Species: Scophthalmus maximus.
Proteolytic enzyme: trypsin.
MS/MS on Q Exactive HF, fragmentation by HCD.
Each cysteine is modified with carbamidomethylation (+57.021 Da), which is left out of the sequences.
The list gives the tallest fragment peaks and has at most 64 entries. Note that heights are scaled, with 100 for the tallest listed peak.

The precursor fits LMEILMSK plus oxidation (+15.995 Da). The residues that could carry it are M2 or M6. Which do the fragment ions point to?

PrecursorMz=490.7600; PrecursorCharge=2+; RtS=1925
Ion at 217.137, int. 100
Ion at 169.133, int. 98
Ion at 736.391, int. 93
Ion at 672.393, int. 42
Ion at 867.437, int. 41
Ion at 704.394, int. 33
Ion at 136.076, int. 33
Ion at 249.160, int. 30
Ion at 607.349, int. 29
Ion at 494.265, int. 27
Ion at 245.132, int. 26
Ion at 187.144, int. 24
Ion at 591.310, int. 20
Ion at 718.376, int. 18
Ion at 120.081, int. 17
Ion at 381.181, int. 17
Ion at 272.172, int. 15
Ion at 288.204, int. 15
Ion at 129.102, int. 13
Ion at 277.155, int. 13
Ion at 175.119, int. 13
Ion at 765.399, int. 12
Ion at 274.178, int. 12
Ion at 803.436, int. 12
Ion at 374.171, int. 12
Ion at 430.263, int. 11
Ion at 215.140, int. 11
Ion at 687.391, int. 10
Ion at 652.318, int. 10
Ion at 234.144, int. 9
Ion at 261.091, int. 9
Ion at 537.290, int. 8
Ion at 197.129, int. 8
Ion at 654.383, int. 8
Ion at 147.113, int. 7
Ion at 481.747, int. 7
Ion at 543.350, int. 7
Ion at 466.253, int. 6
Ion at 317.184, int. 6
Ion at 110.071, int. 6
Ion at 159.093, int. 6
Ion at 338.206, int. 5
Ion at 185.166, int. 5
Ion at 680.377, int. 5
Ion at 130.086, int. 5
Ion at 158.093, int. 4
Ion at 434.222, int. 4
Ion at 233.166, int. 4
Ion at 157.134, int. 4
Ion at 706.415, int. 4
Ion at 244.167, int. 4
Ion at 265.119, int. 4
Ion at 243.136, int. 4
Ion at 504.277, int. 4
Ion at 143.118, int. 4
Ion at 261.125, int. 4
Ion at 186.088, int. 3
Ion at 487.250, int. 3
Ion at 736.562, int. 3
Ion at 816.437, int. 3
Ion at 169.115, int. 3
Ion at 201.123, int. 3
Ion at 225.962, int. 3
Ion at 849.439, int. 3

The modification is placed on M6, which gives LMEILM(+15.99)SK. Agreement with y4 at 494.265, y5 at 607.349 and y6 at 736.391 is found for M6 but not for M2.

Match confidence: 0.99
Annotation: [(129.102, "y1-H2O"), (130.086, "y1-NH3"), (147.113, "y1"), (215.140, "int(EI-CO)"), (217.137, "a2"), (234.144, "y2"), (243.136, "int(EI)"), (245.132, "b2"), (261.091, "int(ME)"), (261.125, "int(LM(+15.99))"), (317.184, "y3-CH4SO"), (374.171, "b3"), (381.181, "y3"), (430.263, "y4-CH4SO"), (434.222, "y7²⁺"), (494.265, "y4"), (543.350, "y5-CH4SO"), (607.349, "y5"), (672.393, "y6-CH4SO"), (718.376, "y6-H2O"), (736.391, "y6"), (803.436, "y7-CH4SO"), (867.437, "y7")]